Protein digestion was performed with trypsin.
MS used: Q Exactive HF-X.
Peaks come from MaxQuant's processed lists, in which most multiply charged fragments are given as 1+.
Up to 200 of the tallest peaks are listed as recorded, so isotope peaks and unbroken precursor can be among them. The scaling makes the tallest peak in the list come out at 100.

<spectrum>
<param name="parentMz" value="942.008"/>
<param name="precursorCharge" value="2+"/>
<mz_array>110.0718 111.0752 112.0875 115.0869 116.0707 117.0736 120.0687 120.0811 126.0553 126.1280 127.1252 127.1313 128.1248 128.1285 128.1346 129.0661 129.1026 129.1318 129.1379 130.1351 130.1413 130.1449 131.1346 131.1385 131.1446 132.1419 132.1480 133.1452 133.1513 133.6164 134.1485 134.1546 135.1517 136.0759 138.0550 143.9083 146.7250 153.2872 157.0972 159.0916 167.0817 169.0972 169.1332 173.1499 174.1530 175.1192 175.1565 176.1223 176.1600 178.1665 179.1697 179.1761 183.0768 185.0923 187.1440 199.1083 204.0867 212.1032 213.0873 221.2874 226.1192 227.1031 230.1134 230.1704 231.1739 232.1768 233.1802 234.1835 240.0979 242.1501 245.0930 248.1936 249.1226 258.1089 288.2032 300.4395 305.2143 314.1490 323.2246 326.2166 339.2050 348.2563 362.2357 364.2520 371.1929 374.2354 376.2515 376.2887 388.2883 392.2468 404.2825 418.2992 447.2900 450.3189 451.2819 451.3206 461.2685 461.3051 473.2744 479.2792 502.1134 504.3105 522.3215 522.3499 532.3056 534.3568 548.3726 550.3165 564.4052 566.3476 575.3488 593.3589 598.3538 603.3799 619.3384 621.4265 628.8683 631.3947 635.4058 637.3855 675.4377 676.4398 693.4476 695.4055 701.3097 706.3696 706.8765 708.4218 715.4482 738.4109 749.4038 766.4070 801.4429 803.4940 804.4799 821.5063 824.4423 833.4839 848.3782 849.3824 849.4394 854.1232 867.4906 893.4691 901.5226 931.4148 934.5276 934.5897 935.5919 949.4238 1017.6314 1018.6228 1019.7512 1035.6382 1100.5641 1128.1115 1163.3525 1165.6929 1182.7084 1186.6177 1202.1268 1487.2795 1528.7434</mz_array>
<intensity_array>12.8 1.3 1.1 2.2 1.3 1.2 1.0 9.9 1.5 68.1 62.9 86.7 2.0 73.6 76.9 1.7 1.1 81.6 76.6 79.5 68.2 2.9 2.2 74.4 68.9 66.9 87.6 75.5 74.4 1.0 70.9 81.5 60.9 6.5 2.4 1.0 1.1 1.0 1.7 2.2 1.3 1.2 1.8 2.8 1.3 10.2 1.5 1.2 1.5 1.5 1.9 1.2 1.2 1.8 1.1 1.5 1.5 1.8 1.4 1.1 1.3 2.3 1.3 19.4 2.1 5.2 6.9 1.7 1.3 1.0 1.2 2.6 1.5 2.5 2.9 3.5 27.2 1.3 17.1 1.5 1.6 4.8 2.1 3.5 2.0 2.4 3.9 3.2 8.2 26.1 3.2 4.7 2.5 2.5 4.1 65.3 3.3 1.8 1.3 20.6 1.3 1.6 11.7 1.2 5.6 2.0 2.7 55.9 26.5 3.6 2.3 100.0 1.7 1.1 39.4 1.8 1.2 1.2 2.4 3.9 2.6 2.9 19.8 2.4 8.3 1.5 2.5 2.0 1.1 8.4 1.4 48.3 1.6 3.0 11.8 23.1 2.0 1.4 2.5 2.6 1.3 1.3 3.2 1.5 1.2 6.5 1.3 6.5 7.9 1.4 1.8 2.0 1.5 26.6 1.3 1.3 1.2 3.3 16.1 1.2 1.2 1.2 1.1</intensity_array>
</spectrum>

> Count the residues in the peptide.
Length: 11 residues.

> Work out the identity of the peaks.
m/z 451.3206: y1
m/z 564.4052: y2
m/z 693.4476: y3
m/z 821.5063: y4
m/z 934.5897: y5
m/z 1035.6382: y6
m/z 1182.7084: y7
m/z 392.2468: b1
m/z 479.2792: b2
m/z 550.3165: b3
m/z 701.3097: b4
m/z 848.3782: b5
m/z 949.4238: b6
m/z 675.4377: y3-H2O
m/z 803.4940: y4-H2O
m/z 804.4799: y4-NH3
m/z 1017.6314: y6-H2O
m/z 461.2685: b2-H2O
m/z 532.3056: b3-H2O
m/z 931.4148: b6-H2O
m/z 364.2520: a1
m/z 451.2819: a2
m/z 522.3215: a3
m/z 230.1134: int(QE-CO)
m/z 240.0979: int(QE-H2O)
m/z 242.1501: int(LQ)
m/z 249.1226: int(FT)
m/z 258.1089: int(QE)
m/z 371.1929: int(LQE)
m/z 120.0811: imm. F
m/z 305.2143: intact tag
m/z 126.1280: tag reporter
m/z 127.1252: tag reporter
m/z 127.1313: tag reporter
m/z 128.1248: tag reporter
m/z 128.1285: tag reporter
m/z 128.1346: tag reporter
m/z 129.1318: tag reporter
m/z 129.1379: tag reporter
m/z 130.1351: tag reporter
m/z 130.1413: tag reporter
m/z 130.1449: tag reporter
m/z 131.1346: tag reporter
m/z 131.1385: tag reporter
m/z 131.1446: tag reporter
m/z 132.1419: tag reporter
m/z 132.1480: tag reporter
m/z 133.1452: tag reporter
m/z 133.1513: tag reporter
m/z 134.1485: tag reporter
m/z 134.1546: tag reporter
m/z 135.1517: tag reporter
m/z 849.3824: b5 13C

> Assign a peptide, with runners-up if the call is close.
[+304.2071]-SSAC[+47.9847]FTLQELK[+304.2071] (fairly high, 90%)

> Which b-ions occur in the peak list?
b1, b2, b3, b4, b5 and b6.

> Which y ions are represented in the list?
y1, y2, y3, y4, y5, y6 and y7.

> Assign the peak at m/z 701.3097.
You are looking at b4 at m/z 701.3097, which corresponds to the first 4 residues (SSAC), charge 1+.